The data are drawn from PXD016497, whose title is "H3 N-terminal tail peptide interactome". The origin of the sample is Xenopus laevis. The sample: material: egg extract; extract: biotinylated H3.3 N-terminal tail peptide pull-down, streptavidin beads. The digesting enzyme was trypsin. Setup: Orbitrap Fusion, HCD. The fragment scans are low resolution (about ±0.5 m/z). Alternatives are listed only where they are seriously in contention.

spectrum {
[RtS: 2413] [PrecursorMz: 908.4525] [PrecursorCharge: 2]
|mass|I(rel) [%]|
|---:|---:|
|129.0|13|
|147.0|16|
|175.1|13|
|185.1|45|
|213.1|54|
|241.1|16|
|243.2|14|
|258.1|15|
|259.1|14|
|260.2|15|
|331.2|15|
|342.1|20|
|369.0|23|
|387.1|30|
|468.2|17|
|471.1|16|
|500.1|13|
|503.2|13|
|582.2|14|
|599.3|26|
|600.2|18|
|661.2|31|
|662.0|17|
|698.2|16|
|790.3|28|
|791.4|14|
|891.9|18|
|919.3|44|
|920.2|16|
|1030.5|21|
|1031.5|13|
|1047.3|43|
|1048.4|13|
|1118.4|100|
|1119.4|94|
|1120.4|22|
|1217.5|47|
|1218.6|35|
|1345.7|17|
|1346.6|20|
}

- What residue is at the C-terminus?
  K (lysine).

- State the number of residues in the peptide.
  The peptide has 17 residues.

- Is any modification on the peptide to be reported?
  The answer is no.

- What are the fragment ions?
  [(147.0, "y(1) +K"), (260.2, "y(2) +L"), (331.2, "y(3) +A"), (503.2, "y(5) +GD"), (661.2, "y(7) +GT"), (790.3, "y(8) +E"), (919.3, "y(9) +E"), (1047.3, "y(10) +Q"), (1118.4, "y(11) +A"), (1217.5, "y(12) +V"), (1345.7, "y(13) +Q"), (213.1, "b(2) +VL"), (342.1, "b(3) +E"), (471.1, "b(4) +E"), (599.3, "b(5) +Q"), (698.2, "b(6) +V"), (129.0, "y(1)-H2O"), (582.2, "b(5)-NH3"), (185.1, "a(2)"), (662.0, "y(7)+i"), (791.4, "y(8)+i"), (920.2, "y(9)+i"), (1048.4, "y(10)+i"), (1218.6, "y(12)+i")]

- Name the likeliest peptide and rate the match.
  {"VLEEQVAQEEGTGDALK": "99%"}

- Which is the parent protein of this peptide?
  Centrosomal protein 85kDa S homeolog (cep85.S, A0A8J0Q356), residues 548 to 564 (other genes whose proteins hold it: 1).

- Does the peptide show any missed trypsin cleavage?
  No site was missed.

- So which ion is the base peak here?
  The peak at m/z 1118.4 comes from y(11), that is, the last 11 residues (AQEEGTGDALK), charge 1+.

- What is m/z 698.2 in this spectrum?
  It is b(6) at m/z 698.2: the first 6 residues (VLEEQV), charge 1+.